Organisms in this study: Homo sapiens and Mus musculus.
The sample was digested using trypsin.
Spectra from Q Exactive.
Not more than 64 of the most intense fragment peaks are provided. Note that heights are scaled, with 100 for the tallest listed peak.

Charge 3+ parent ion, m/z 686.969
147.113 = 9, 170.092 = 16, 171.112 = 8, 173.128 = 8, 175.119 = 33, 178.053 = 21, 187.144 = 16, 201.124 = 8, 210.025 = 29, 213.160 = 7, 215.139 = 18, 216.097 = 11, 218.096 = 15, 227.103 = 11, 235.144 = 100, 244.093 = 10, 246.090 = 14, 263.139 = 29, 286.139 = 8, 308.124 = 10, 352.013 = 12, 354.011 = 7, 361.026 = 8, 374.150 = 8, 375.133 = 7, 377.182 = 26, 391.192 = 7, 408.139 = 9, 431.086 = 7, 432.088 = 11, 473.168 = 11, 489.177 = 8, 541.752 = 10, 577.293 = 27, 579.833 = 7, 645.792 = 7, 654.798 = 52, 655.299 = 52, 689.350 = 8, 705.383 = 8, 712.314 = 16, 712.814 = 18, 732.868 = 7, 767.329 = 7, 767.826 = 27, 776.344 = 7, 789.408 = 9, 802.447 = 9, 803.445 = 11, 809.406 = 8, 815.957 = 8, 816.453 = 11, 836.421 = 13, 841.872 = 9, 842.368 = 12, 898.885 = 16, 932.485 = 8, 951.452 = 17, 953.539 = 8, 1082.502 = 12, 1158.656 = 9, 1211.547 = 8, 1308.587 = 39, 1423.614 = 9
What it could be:
* YVNMQDPEMDMKSVTDR | 99%
Mods: none; Calculated monoisotopic mass: 2057.8856 Da; Intensity explained: 69%; Cleavages seen: 13 of 16; Protein match: NADH dehydrogenase [ubiquinone] iron-sulfur protein 8, mitochondrial (NDUFS8, O00217); Protein positions: 38-54; Organism: Homo sapiens; Measured neutral mass: 2057.885 Da; Order taken from the database: Y1-V2, S13-V14, T15-D16
Peaks accounted for:
- VT-CO internal, 173.128
- y1, 175.119
- VT internal, 201.124
- QD-CO internal, 216.097
- NM-CO internal, 218.096
- PE internal, 227.103
- a2, 235.144
- QD internal, 244.093
- NM internal, 246.090
- b2, 263.139
- NMQ internal, 374.150
- MQD internal, 375.133
- b3, 377.182
- y3, 391.192
- DPEM internal, 473.168
- NMQD internal, 489.177
- y9++, 541.752
- y5, 577.293
- y11-H2O++, 645.792
- y11++, 654.798
- y11++ iso1, 655.299
- y6, 705.383
- y12++, 712.314
- y12++ iso1, 712.814
- y13-H2O++, 767.329
- y13-NH3++, 767.826
- y13++, 776.344
- y7, 836.421
- y14++, 841.872
- y14++ iso1, 842.368
- y15++, 898.885
- y8, 951.452
- y9, 1082.502
- y10, 1211.547
- y11, 1308.587
- y12, 1423.614